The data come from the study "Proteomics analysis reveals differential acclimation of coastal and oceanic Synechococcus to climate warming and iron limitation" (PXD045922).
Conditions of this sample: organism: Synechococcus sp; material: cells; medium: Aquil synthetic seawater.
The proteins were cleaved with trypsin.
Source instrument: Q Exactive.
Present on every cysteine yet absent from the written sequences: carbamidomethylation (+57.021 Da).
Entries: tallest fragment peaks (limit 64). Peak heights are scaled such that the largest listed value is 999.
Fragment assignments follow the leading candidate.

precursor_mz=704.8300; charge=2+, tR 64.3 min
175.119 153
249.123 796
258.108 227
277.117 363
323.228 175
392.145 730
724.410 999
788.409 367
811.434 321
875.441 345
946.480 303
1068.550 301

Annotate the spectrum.
175.119: y1 | 249.123: a2 | 258.108: internal-DAA | 277.117: b2 | 392.145: b3 | 724.410: y6-CH4SO | 788.409: y6 | 875.441: y7 | 946.480: y8 | 1068.550: y10-CH4SO

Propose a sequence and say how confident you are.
{"FEDAASPLM[Oxidation]QQR": "95%"}